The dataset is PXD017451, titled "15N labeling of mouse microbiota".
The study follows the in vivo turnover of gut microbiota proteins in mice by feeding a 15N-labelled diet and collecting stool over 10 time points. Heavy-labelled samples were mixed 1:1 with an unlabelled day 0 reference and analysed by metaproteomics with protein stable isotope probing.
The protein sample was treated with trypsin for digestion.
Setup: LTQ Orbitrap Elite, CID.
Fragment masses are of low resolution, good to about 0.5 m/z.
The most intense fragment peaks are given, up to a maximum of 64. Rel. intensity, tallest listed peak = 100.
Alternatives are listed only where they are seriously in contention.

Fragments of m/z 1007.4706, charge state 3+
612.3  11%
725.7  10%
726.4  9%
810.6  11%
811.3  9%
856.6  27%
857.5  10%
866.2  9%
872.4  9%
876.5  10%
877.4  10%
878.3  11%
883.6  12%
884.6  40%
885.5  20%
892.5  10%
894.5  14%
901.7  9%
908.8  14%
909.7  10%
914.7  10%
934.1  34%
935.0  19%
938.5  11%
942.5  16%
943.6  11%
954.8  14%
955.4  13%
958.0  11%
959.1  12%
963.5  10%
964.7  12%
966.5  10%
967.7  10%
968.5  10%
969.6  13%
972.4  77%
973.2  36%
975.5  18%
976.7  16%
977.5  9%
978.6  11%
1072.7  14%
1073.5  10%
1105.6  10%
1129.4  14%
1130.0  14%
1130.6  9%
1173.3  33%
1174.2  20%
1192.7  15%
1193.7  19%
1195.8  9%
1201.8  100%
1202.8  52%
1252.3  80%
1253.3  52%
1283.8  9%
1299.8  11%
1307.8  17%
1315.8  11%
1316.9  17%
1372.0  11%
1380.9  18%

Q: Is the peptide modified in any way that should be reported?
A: Yes. Present: carbamidomethylation on C20.

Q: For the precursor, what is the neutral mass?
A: 3019.390 Da, i.e. (m/z − 1.00728) × 3.

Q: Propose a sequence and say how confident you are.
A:
1. LFEQTGSNNYVFGLEESYGC[Carbamidomethyl]LAGTHAR (prob. 0.99)

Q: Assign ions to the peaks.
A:
612.3 → y6
942.5 → y9
1105.6 → y10
1192.7 → y11
884.6 → y16^2+
934.1 → y17^2+
1072.7 → y19^2+
1173.3 → y21^2+
1201.8 → y22^2+
1252.3 → y23^2+
1380.9 → y25^2+
725.7 → y7 or y13^2+
943.6 → y9 iso1

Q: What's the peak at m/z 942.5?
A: Ion: y9. m/z: 942.5. Corresponds to the last 9 residues (GCLAGTHAR), charge 1+.